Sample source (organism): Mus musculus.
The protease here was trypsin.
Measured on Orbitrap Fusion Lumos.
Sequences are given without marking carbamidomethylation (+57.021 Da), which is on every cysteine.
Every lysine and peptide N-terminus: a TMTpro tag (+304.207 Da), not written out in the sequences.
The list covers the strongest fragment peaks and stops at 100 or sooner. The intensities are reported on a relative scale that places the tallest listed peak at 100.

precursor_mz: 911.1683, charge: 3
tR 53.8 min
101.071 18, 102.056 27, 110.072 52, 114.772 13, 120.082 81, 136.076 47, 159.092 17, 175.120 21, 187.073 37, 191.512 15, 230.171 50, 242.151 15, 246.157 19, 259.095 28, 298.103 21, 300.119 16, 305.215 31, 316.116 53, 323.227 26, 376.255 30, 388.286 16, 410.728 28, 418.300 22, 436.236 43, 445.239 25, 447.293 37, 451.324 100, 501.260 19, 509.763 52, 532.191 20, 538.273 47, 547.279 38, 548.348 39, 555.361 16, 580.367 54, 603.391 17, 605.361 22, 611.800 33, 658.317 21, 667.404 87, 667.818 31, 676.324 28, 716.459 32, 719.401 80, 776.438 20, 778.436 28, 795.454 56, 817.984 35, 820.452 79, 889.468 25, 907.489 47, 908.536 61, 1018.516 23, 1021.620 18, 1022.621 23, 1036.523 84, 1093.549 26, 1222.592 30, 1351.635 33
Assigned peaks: y1 at 451.32 | y3 at 667.40 | b8 at 1036.52 | imm(F) at 120.08 | b5 at 719.40 | b6 at 820.45 | y5 at 908.54 | y4 at 795.45 | y2 at 580.37 | internal EGE at 316.12 | b7 at 907.49 | internal EG at 187.07 | b2 at 447.29 | b11 at 1351.64 | cleaved tag at 305.22 | b10 at 1222.59 | b1 at 376.26 | y4-NH3 at 778.44 | internal EE at 259.10 | imm(E) at 102.06 | b9 at 1093.55 | b7-H2O at 889.47 | b8-H2O at 1018.52 | b4 at 605.36 | internal EGE-H2O at 298.10 | y6 at 1021.62 | imm(Q) at 101.07 | internal IQ at 242.15
Proposed sequence: AATGNTSEGEEVFLLIQSEK
Assignment confidence: 99%
Next best: n/a
Formula: C107[13C]14H197N25[15N]4O41
Share of listed intensity explained: 58%
Backbone bonds with an ion: 16 of 19
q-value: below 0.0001
Species: Mus musculus